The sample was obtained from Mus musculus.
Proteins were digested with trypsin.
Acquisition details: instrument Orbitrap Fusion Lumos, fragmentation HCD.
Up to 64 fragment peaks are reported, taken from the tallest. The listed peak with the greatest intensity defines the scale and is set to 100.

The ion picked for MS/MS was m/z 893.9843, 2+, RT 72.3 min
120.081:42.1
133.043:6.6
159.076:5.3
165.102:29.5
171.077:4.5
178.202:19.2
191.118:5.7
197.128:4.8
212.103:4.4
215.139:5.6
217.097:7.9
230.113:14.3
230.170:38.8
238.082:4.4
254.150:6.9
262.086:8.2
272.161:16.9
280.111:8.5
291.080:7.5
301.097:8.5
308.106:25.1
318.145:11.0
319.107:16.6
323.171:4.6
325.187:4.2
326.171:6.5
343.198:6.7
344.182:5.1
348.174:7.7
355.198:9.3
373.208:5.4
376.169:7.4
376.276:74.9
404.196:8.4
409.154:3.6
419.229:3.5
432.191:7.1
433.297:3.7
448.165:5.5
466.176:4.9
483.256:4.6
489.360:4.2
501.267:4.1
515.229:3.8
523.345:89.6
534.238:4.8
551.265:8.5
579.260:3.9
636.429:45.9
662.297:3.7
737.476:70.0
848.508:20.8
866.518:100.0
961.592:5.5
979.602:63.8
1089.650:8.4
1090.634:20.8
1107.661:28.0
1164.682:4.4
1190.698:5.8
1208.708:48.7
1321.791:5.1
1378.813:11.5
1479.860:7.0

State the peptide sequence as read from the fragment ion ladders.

Neutral mass 1785.954 Da (precursor m/z 893.9843, 2+).

The y series goes from the C-terminus, and its starting value is water plus a proton (19.018):
y1 376.276: +357.258 = K(+229.16)
y2 523.345: +147.069 = F
y3 636.429: +113.084 = L/I
y4 737.476: +101.047 = T
y5 866.518: +129.042 = E
y6 979.602: +113.084 = L/I
y7 1107.661: +128.059 = Q
y8 1208.708: +101.047 = T
y9 1321.791: +113.083 = L/I
y10 1378.813: +57.022 = G
y11 1479.860: +101.047 = T
Last y ion to whole peptide (MH+): 307.10 = tentatively C(+57.02) + F, order unknown

The b-ion series, read from the N-terminus, with a start of 1.007 (one proton):
b2 308.106: +307.099 = tentatively C(+57.02) + F, order unknown
b3 409.154: +101.048 = T
b4 466.176: +57.022 = G
b5 579.260: +113.084 = L/I

From these steps alone: [307.099 Da]TGLTQLETLFK[TMT6plex]. Each L may be isoleucine.

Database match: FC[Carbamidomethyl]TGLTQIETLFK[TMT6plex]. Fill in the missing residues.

Gap 307.099 -> FC[Carbamidomethyl] (307.099)
Total: 1785.954 Da calculated, 1785.954 Da from the precursor.

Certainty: secure, 99%
Fragment ions: 376.28 = y1 | 523.35 = y2 | 636.43 = y3 | 737.48 = y4 | 866.52 = y5 | 979.60 = y6 | 1107.66 = y7 | 1208.71 = y8 | 1321.79 = y9 | 1378.81 = y10 | 1479.86 = y11 | 308.11 = b2 | 409.15 = b3 | 466.18 = b4 | 579.26 = b5 | 848.51 = y5-H2O | 961.59 = y6-H2O | 1089.65 = y7-H2O | 1090.63 = y7-NH3 | 1190.70 = y8-H2O | 448.17 = b4-H2O | 662.30 = b6-H2O | 280.11 = a2 | 551.27 = a5 | 159.08 = int(TG) | 197.13 = int(LT-H2O) | 212.10 = int(TQ-H2O) | 215.14 = int(LT) | 230.11 = int(TQ) | 254.15 = int(TGL-H2O) | 262.09 = int(C[Carbamidomethyl]T) | 272.16 = int(TGL) | 301.10 = int(C[Carbamidomethyl]TG-H2O) | 319.11 = int(C[Carbamidomethyl]TG) | 325.19 = int(LTQ-H2O) | 326.17 = int(IET-H2O) | 343.20 = int(LTQ) | 344.18 = int(IET) | 373.21 = int(TGLT) | 432.19 = int(C[Carbamidomethyl]TGL) | 120.08 = imm F | 133.04 = imm C(cam) | 230.17 = intact tag